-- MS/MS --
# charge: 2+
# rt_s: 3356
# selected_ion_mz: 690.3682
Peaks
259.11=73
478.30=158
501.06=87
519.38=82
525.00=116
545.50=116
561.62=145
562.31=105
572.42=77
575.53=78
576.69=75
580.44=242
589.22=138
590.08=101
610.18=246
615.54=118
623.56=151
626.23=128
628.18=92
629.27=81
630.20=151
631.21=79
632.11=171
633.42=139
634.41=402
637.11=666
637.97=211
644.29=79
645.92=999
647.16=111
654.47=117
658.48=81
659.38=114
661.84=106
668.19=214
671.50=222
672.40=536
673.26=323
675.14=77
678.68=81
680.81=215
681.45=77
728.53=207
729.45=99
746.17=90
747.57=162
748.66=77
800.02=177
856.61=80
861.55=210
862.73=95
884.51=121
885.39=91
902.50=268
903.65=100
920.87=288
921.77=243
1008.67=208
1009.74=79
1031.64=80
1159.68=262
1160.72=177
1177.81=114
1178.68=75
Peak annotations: y4 = 478.30; y5 = 634.41; y6 = 747.57; y7 = 861.55; y8 = 1008.67; y9 2+ = 561.62; b2 = 259.11; b4 = 519.38; b5 = 633.42; b7 = 902.50; b10 2+ = 645.92; b7-H2O = 884.51; b8-H2O = 1031.64; b9-H2O = 1159.68; b10-H2O 2+ = 637.11; prec-H2O 2+ = 681.45; y6 iso1 = 748.66; y7 iso1 = 862.73; b7 iso1 = 903.65; y8 iso1 = 1009.74; b9-H2O iso1 = 1160.72
Putative peptide: EELFNLRFQLA
Confidence in the match: 0.99
Mass error: -1.9 ppm; Intensity explained: 42%; Bond coverage: 7 of 10; Species: Bacillus subtilis; Termini: one end was not made by the enzyme; Order taken from the database: F8-L10

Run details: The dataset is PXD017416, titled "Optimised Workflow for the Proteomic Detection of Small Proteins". Taxonomy: Bacillus subtilis subsp. subtilis str. 168. Sample details: strain: 168 trp+; material: cells (intracellular proteins); extract: Lys-C digest; method: LTQ Orbitrap Elite, CID. How were the ions fragmented? By CID. The fragment scans are low resolution (about ±0.5 m/z).